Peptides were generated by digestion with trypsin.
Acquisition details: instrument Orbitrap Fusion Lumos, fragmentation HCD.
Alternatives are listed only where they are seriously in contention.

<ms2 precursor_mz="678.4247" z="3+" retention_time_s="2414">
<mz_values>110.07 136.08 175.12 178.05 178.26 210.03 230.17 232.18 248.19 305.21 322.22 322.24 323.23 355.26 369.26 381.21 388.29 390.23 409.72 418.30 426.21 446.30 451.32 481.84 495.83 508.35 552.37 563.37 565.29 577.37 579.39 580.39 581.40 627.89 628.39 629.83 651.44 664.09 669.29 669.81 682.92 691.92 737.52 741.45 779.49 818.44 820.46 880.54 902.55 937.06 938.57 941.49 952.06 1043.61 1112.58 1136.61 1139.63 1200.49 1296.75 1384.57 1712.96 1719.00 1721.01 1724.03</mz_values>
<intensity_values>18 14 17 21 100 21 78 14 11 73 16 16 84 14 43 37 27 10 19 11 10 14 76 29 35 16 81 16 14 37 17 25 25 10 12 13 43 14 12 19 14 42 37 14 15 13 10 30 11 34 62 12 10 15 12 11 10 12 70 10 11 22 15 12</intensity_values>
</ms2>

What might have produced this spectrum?
[TMTpro]-K[TMTpro]PGVYTQVTK[TMTpro]
Match probability: 99%
Other candidates: -

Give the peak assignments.
552.37 -> y2 | 451.32 -> y1 | 305.21 -> intact tag | 1296.75 -> y9 | 369.26 -> b1++ | 651.44 -> y3 | 691.92 -> b7++ | 737.52 -> b1 | 577.37 -> b5++ | 495.83 -> b4++ | 880.54 -> y5 | 779.49 -> y4 | 1043.61 -> y6 | 446.30 -> b3++ | 741.45 -> b8++ | 682.92 -> b7-H2O++ | 136.08 -> imm(Y) | 628.39 -> b6++ iso1 | 627.89 -> b6++